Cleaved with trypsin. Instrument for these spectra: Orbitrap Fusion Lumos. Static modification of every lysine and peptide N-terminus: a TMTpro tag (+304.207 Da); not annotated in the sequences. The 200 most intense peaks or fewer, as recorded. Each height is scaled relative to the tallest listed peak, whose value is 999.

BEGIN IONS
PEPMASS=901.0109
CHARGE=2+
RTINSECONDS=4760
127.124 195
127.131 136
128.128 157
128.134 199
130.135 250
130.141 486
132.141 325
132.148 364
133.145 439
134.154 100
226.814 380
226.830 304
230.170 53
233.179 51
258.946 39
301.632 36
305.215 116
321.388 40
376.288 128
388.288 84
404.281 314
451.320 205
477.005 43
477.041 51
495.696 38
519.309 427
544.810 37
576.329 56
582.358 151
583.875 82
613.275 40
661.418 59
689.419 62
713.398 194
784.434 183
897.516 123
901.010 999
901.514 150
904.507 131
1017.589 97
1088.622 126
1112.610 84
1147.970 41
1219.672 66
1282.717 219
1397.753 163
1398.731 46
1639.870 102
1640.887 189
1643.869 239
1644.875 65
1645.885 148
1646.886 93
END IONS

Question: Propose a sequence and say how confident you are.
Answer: VN[+0.9840]GITNLAMMK
Posterior probability: 0.99

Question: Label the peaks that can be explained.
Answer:
mz,ion
127.12,reporter ion
127.13,reporter ion
128.13,reporter ion
128.13,reporter ion
130.14,reporter ion
130.14,reporter ion
132.14,reporter ion
132.15,reporter ion
133.15,reporter ion
134.15,reporter ion
305.22,whole tag
376.29,a1
404.28,b1
451.32,y1
519.31,b2
576.33,b3
582.36,y2
661.42,a4
689.42,b4
713.40,y3
784.43,y4
897.52,y5
901.01,parent^2
901.51,parent^2 isotope
904.51,b6
1017.59,b7
1088.62,b8
1112.61,y7
1219.67,b9
1282.72,y9
1397.75,y10

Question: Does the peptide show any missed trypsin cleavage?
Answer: No, none.

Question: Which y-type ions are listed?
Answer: y1, y2, y3, y4, y5, y7, y9 and y10.